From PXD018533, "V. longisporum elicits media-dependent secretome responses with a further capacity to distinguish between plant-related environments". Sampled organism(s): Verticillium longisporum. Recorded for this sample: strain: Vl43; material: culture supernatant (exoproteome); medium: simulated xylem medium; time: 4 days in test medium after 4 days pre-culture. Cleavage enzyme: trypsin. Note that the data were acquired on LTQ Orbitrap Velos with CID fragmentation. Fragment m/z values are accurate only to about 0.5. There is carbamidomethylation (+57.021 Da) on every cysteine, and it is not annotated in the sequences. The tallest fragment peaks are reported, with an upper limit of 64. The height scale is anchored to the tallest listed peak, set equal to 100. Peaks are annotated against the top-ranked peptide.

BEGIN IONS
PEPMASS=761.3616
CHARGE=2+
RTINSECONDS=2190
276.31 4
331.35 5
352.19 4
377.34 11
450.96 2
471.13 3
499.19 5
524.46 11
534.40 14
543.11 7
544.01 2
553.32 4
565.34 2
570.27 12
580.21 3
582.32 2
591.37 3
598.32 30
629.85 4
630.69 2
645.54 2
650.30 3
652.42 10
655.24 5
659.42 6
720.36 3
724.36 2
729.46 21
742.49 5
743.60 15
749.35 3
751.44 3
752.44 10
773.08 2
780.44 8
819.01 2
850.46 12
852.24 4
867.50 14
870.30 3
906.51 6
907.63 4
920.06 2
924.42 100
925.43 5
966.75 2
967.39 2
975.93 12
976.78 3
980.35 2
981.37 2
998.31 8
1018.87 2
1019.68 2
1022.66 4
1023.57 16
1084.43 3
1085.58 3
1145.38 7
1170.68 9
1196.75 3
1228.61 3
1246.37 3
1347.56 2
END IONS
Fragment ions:
| m/z | ion |
|---|---|
| 276.31 | y2 +TR |
| 377.34 | y3 +T |
| 524.46 | y4 +F |
| 652.42 | y5 +Q |
| 780.44 | y6 +Q |
| 867.50 | y7 +S |
| 924.42 | y8 +G |
| 1023.57 | y9 +V |
| 1170.68 | y10 +F |
| 659.42 | y11++ +M[+15.9949] |
| 352.19 | b3 +FGM[+15.9949] |
| 499.19 | b4 +F |
| 598.32 | b5 +V |
| 655.24 | b6 +G |
| 742.49 | b7 +S |
| 870.30 | b8 +Q |
| 998.31 | b9 +Q |
| 1145.38 | b10 +F |
| 1347.56 | b12 +TT |
| 850.46 | y7-NH3 |
| 906.51 | y8-H2O |
| 580.21 | b5-H2O |
| 724.36 | b7-H2O |
| 980.35 | b9-H2O |
| 981.37 | b9-NH3 |
| 1228.61 | b11-H2O |
| 471.13 | a4 |
| 570.27 | a5 |
| 752.44 | p-H2O++ |
| 907.63 | y8-H2O iso1 |
| 925.43 | y8 iso1 |
Possible identities: {"FGM[+15.9949]FVGSQQFTTR": 0.99}
Calculated monoisotopic mass: 1520.7082 Da
Backbone bonds with an ion: 11 of 12
Neutral mass: 1520.709 Da